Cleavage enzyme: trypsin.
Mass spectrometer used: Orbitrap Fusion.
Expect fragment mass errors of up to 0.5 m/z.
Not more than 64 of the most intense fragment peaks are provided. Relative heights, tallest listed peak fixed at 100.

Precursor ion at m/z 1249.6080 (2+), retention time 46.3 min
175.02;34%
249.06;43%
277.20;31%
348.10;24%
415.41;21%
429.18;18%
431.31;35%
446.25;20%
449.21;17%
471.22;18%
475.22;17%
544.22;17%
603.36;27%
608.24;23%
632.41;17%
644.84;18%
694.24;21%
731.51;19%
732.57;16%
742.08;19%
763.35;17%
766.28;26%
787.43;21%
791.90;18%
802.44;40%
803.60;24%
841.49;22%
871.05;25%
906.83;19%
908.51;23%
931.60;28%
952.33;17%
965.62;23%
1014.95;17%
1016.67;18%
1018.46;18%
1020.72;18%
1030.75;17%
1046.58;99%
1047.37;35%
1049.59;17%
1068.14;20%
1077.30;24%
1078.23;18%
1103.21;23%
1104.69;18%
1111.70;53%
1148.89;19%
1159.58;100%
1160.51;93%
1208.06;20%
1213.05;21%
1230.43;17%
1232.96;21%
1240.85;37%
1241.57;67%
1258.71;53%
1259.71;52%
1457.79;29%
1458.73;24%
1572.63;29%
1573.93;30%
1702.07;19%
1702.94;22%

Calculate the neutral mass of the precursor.
2497.201 Da, the result of (m/z minus 1.00728) times 2.

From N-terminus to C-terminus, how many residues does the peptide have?
Residue count: 22.

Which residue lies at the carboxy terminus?
Residue: arginine (R).

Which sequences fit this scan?
- YLATFSNEDAQVLDEAKEEAVR | 99%

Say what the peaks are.
175.02: y1; 249.06: a2; 277.20: b2; 348.10: b3; 431.31: b4-H2O; 449.21: b4; 603.36: y5; 731.51: y6; 802.44: y7; 803.60: y7 isotope; 908.51: b8-H2O or y16 2+; 931.60: y8; 1016.67: y18-H2O 2+; 1046.58: y9; 1111.70: y20 2+; 1159.58: y10; 1240.85: prec-H2O 2+; 1241.57: prec-NH3 2+; 1258.71: y11; 1259.71: y11 isotope; 1457.79: y13; 1458.73: y13 isotope

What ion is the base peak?
m/z 1159.58, ion y10, the last 10 residues (LDEAKEEAVR), charge 1+.

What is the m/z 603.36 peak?
The peak at m/z 603.36 is the ion y5, which here means the last 5 residues (EEAVR), charge 1+.

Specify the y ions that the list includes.
y1, y5, y6, y7, y8, y9, y10, y11, y13 and y20.

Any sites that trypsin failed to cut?
missed=1; after K17.